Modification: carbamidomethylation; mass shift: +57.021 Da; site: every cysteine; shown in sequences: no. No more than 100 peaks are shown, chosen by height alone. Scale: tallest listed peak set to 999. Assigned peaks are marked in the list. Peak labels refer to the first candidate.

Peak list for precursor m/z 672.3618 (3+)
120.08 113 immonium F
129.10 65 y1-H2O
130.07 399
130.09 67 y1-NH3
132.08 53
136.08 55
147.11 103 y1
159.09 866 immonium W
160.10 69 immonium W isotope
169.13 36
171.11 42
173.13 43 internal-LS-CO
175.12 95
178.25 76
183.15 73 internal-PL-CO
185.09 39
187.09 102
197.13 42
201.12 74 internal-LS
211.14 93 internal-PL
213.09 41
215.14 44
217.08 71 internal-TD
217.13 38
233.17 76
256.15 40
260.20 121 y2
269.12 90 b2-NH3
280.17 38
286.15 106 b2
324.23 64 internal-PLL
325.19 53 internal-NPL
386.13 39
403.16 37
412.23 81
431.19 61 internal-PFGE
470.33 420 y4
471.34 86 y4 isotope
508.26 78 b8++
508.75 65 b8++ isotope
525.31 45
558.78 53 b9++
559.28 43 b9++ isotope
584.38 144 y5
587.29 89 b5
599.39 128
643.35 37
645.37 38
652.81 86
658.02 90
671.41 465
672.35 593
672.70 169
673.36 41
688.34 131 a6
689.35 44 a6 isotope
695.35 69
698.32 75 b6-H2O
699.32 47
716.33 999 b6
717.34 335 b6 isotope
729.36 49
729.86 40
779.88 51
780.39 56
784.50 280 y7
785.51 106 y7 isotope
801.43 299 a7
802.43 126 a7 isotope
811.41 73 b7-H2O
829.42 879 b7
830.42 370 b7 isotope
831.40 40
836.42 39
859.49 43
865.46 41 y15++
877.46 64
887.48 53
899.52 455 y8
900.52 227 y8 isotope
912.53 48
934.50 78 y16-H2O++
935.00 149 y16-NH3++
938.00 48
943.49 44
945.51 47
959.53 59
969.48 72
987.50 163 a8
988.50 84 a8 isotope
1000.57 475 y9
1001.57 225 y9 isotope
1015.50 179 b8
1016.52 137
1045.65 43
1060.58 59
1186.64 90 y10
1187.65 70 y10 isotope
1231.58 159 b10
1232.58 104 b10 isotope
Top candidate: ERPFGEIWTDLSNPLLK [99%]
PTMs: none
Matched intensity: 69%
Backbone bonds with an ion: 11 of 16
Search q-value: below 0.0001
Observed mass: 2014.064 Da

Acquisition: Source species: Moorella thermoacetica ATCC 39073. Sample details: strain: ATCC 39073. The peptides result from digestion with trypsin. Tandem mass spectra were obtained on Orbitrap Fusion Lumos by means of HCD fragmentation.